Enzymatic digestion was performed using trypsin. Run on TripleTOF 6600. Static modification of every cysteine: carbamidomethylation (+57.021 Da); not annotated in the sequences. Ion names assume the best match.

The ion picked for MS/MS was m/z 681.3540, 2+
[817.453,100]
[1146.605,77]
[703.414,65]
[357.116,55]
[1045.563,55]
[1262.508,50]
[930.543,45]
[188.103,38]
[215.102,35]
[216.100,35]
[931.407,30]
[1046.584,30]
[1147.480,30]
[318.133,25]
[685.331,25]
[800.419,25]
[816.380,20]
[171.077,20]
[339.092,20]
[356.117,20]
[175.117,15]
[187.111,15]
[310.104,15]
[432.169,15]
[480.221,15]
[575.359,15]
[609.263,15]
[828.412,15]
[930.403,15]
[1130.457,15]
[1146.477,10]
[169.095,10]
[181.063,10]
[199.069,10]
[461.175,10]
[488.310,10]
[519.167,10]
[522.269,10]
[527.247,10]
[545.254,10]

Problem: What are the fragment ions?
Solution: 175.12: y_1 | 488.31: y_4 | 575.36: y_5 | 703.41: y_6 | 817.45: y_7 | 930.54: y_8 | 1045.56: y_9 | 1146.61: y_10 | 216.10: b_2 | 432.17: b_4 | 545.25: b_5 | 800.42: y_7-NH3 | 199.07: b_2-NH3 | 527.25: b_5-H2O | 188.10: a_2

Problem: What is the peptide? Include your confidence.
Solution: NTTDINQSSLLR
Conf.: 99%
Other candidates: -